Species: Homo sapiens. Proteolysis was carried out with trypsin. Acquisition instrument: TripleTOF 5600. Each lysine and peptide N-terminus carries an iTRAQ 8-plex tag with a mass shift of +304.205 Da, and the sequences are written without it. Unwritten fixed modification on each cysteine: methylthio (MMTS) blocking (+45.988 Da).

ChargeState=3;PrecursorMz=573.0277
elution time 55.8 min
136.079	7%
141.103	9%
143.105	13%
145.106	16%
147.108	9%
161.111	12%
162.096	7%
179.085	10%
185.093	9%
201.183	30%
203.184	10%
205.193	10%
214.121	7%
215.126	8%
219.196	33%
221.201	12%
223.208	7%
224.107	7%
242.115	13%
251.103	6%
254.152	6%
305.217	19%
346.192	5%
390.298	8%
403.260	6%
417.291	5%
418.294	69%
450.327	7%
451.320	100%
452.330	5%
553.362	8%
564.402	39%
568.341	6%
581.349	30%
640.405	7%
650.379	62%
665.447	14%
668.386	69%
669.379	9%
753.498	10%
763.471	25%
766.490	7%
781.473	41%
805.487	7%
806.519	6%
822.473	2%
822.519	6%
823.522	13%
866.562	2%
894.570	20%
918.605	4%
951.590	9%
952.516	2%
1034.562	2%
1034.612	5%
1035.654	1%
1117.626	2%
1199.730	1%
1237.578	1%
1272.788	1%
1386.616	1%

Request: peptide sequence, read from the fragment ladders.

Converting the precursor at m/z 573.0277 (3+) to neutral mass gives 1716.061 Da.

y ladder as read from the C-terminus, with water plus a proton (19.018) as the base:
y1 451.320: +432.302 = K(+304.21)
y2 564.402: +113.082 = L/I
y3 665.447: +101.045 = T
y4 766.490: +101.043 = T
y5 823.522: +57.032 = G
Step from the last y ion to MH+: 893.55 = a gap, not read here

In the b series, reading runs from the N-terminus and begins at a proton (1.007):
b1 418.294: +417.287 = L/I with the terminal +304.21
b2 581.349: +163.055 = Y
b3 668.386: +87.037 = S
b4 781.473: +113.087 = L/I
b5 894.570: +113.097 = L/I
b6 951.590: +57.020 = G

Result: LYSILGTTLK, 1716.065 Da (calculated). The ladders do not distinguish L from I.

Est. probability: 99%
Fragment annotation: 251.103 [internal YS], 390.298 [a1+], 403.260 [y5-H2O++], 418.294 [b1+], 451.320 [y1+], 553.362 [a2+], 564.402 [y2+], 581.349 [b2+], 640.405 [a3+], 650.379 [b3-H2O+], 665.447 [y3+], 668.386 [b3+], 763.471 [b4-H2O+], 766.490 [y4+], 781.473 [b4+], 823.522 [y5+], 866.562 [a5+], 894.570 [b5+], 918.605 [y6-H2O+], 951.590 [b6+], 1034.612 [b7-H2O+]